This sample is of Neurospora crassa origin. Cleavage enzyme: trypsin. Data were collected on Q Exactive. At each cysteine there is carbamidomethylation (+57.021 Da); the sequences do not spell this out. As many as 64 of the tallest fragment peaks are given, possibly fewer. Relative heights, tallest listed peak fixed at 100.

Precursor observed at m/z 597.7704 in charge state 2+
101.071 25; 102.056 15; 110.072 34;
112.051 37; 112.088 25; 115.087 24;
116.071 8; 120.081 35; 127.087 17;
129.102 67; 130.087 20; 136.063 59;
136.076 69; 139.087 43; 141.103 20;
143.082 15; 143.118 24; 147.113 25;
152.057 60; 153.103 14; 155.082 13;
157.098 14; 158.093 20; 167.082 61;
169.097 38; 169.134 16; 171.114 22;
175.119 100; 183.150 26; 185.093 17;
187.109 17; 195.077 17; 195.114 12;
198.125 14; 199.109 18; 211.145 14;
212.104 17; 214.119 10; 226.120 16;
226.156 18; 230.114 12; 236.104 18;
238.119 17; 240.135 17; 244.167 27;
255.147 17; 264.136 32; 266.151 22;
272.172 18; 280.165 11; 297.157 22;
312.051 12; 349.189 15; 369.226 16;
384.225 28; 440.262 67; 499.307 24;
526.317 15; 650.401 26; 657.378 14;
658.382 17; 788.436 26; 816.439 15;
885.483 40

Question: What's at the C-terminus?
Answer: R (arginine).

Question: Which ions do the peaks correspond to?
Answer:
y1 +R	175.12
y2 +P	272.17
y4 +PA	440.26
y6 +PL	650.40
b2 +LP	211.15
y1-NH3	158.09
y2-NH3	255.15
b3-H3PO4	280.17
a2	183.15
imm. R-NH3	112.09

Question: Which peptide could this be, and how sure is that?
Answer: LPS[+79.9663]S[+79.9663]PLPAPR [almost certain]

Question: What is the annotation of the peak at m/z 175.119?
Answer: The peak at m/z 175.119 belongs to y1, i.e. the last residue (R), charge 1+.

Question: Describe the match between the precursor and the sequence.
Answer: Calculation gives m/z 597.7696, hence an error of +1.3 ppm.